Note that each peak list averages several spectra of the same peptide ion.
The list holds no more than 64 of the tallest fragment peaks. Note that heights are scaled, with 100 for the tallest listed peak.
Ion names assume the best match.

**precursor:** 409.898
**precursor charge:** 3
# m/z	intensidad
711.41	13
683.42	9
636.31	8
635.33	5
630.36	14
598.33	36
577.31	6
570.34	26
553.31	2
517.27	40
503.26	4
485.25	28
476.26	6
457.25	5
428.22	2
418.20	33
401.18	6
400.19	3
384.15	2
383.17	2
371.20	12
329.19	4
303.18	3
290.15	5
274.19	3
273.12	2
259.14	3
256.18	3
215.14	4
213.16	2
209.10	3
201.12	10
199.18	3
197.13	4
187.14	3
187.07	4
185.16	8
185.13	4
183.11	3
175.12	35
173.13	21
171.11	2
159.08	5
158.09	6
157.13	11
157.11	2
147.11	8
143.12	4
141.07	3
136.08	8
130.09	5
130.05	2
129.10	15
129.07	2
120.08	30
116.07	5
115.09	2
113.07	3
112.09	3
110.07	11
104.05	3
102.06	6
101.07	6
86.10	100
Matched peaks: 175.12: y_1 +R; 290.15: y_2 +D; 418.20: y_3 +Q; 517.27: y_4 +V; 259.14: y_4++; 630.36: y_5 +L; 256.18: b_2 +RV; 371.20: b_3 +N(deam); 428.22: b_4 +G; 485.25: b_5 +G; 598.33: b_6 +L; 711.41: b_7 +L; 157.11: y_1-H2O; 158.09: y_1-NH3; 273.12: y_2-NH3; 400.19: y_3-H2O; 401.18: y_3-NH3; 120.08: b_2-NH3++; 457.25: a_5; 570.34: a_6; 683.42: a_7; 143.12: int. GL-CO; 171.11: int. GL; 185.16: int. LV-CO; 213.16: int. LV; 86.10: Imm-L/I; 101.07: Imm-Q; 112.09: Imm-R-NH3
Peptide call: RVN(deam)GGLLVQDR
Confidence: 0.99
Other possibilities: none found
Modified residues: deamidation on N3
Elemental formula: C51H90N18O17
Source protein: Bifunctional purine biosynthesis protein PurH (purH, P15639)
Species: Escherichia coli
Order not fixed by the main ion series: R1-V2

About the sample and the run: Sample source (organism): Escherichia coli. Dissociation method: HCD.